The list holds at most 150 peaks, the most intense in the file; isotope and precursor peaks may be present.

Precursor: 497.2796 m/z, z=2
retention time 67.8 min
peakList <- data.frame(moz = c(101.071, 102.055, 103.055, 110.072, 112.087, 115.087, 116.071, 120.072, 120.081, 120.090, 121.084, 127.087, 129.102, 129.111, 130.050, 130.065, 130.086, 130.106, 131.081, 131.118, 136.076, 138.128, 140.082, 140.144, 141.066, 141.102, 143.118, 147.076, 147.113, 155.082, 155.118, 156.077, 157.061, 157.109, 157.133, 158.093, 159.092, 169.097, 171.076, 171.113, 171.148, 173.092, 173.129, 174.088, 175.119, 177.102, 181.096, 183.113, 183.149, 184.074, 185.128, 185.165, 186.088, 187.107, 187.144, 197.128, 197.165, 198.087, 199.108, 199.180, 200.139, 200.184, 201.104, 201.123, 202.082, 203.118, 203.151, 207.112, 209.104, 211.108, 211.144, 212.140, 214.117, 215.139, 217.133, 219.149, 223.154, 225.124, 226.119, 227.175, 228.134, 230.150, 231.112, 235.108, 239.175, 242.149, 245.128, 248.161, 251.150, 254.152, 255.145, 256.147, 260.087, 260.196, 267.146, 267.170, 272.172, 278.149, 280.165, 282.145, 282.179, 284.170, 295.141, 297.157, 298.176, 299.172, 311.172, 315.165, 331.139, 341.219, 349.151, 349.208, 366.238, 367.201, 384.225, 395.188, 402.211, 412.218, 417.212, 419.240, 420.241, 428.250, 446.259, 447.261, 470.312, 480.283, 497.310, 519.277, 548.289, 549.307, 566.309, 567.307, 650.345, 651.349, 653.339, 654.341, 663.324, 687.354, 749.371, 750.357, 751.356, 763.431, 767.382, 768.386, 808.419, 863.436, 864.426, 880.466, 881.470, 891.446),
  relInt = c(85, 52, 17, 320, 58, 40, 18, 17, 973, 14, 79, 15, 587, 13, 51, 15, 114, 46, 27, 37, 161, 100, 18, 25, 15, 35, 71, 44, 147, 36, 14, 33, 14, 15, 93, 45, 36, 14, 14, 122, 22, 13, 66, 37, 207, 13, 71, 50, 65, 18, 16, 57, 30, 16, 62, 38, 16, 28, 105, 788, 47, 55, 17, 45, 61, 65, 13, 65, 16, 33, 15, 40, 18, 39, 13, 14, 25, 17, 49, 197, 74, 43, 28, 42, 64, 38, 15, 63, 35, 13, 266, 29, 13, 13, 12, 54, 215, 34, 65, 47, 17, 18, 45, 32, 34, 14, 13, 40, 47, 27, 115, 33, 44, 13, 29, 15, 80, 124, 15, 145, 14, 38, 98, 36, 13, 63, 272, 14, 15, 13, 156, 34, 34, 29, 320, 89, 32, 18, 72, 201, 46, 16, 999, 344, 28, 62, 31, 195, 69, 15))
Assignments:
175.119: y1 +R
272.172: y2 +P
419.240: y3 +F
566.309: y4 +F
653.339: y5 +S
767.382: y6 +N
880.466: y7 +L
227.175: b2 +LL
341.219: b3 +N
428.250: b4 +S
157.109: y1-H2O
158.093: y1-NH3
255.145: y2-NH3
402.211: y3-NH3
749.371: y6-H2O
750.357: y6-NH3
863.436: y7-NH3
199.180: a2
174.088: internal-NS-CO
184.074: internal-NS-H2O
200.139: internal-LN-CO
202.082: internal-NS
207.112: internal-SF-CO
217.133: internal-FP-CO
228.134: internal-LN
235.108: internal-SF
245.128: internal-FP
297.157: internal-LNS-H2O
315.165: internal-LNS
331.139: internal-NSF-H2O
349.151: internal-NSF
112.087: R-NH3 immonium
120.081: F immonium
121.084: F immonium M+1
200.184: a2 M+1
256.147: y2-NH3 M+1
420.241: y3 M+1
654.341: y5 M+1
751.356: y6-NH3 M+1
768.386: y6 M+1
881.470: y7 M+1
Sequence: LLNSFFPR - 99%
PTMs: none | Share of listed intensity explained: 55% | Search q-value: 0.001 | Specificity: one end was not made by the enzyme

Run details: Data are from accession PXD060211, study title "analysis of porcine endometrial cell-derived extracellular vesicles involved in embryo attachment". The sample derives from Sus scrofa domesticus. Sample details: strain: primary endometrial cells; material: extracellular vesicles from cell culture medium; medium: DMEM without fetal bovine serum. Enzyme used for proteolysis: trypsin. The spectra were recorded on Q Exactive.